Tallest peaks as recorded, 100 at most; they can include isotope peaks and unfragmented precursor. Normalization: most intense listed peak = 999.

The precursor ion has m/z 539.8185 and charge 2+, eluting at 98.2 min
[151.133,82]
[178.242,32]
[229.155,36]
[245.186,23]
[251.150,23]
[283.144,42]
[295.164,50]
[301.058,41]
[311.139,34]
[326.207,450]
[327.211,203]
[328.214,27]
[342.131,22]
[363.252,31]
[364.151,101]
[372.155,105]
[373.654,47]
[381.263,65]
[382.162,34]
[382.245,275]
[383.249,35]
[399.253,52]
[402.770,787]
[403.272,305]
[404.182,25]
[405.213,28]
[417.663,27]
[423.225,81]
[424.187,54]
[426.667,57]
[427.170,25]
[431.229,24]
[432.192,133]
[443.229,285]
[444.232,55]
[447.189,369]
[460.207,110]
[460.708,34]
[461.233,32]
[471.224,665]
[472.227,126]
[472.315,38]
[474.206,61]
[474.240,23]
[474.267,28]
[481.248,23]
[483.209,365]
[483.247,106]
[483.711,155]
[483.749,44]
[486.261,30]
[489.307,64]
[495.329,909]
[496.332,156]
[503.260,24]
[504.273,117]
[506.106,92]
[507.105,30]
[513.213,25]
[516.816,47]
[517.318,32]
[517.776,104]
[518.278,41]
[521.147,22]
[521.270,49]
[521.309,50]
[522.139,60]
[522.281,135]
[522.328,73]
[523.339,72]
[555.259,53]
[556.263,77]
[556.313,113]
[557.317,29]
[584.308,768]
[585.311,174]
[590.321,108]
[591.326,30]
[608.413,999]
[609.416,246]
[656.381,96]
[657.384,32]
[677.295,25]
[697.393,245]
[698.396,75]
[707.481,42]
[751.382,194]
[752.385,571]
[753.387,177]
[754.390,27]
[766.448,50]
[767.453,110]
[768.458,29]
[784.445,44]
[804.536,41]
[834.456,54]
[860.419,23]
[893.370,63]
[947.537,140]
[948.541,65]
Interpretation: [-17.0265]-QYPVIIHLI, 99%
PTMs: cyclisation to pyroglutamate on the N-terminus
Formula: C54H83N11O12
Calculated monoisotopic mass: 1077.6223 Da
Error: +0.2 ppm
Matched intensity: 53%
Bonds covered: 7 of 8
Protein match: Very long chain fatty acid elongase 1 (ELOVL1, Q9BW60)
Neutral mass: 1077.622 Da
Order taken from the database: Q1-Y2
Annotated peaks:
608.413  y5
495.329  y4
402.770  y7++
584.308  b5
471.224  b4
403.272  y7++ isotope
443.229  a4
382.245  y3
609.416  y5 isotope
697.393  b6
585.311  b5 isotope
496.332  y4 isotope
947.537  b8
472.227  b4 isotope
556.313  a5
372.155  b3
698.396  b6 isotope
948.541  b8 isotope
444.232  a4 isotope
834.456  b7
707.481  y6
804.536  y7
383.249  y3 isotope
557.317  a5 isotope
474.267  b8++
251.150  int IH
245.186  y2
Looks chimeric with: FYPFPVPPL (2+, m/z 538.79): y2 229.155, b2 311.139, y3 326.207, y5 522.328, b4 555.259, b6 751.382, y7 766.448

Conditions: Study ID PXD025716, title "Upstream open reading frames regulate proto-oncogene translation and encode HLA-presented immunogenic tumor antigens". Sampled organism(s): Homo sapiens. Recorded for this sample: material: CD34-enriched hematopoietic progenitor cells from mobilized blood; clinical group: benign (no hematological malignancy); extract: HLA class I peptides (W6/32 immunoaffinity); method: nano-LC-MS/MS, Orbitrap Fusion Lumos, CID, positive. The experiment did not involve protease digestion of the sample. For these spectra the fragmentation method was CID.